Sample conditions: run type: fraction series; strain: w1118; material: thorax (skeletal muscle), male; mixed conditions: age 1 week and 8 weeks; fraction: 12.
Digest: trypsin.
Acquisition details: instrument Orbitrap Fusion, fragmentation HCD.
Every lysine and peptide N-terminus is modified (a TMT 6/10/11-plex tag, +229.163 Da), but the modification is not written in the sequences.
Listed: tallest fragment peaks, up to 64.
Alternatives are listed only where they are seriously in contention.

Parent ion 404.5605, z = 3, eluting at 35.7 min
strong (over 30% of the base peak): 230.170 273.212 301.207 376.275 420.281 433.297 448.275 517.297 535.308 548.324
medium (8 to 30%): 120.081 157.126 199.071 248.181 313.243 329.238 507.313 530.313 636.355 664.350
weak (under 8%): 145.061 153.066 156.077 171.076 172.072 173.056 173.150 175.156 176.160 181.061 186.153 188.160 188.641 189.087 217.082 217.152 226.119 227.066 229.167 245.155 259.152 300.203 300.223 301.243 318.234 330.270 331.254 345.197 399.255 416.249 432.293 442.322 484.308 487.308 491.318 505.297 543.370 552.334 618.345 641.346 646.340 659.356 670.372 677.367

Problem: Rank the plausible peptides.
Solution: AFSEDGK
Assignment confidence: almost certain, 99%

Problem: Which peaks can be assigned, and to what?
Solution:
- 120.081: imm F
- 145.061: int DG-CO
- 173.056: int DG
- 188.641: y1^2
- 189.087: int SE-CO
- 199.071: int SE-H2O
- 217.082: int SE
- 217.152: y2^2
- 230.170: cleaved tag
- 273.212: a1
- 301.207: b1
- 376.275: y1
- 420.281: a2
- 433.297: y2
- 448.275: b2
- 507.313: a3
- 517.297: b3-H2O
- 530.313: y3-H2O
- 535.308: b3
- 548.324: y3
- 636.355: a4
- 646.340: b4-H2O
- 659.356: y4-H2O
- 664.350: b4
- 677.367: y4

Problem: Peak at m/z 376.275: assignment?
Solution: The ion observed at m/z 376.275 is y1. It represents the last residue (K), charge 1+.

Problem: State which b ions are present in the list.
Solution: b1, b2, b3 and b4.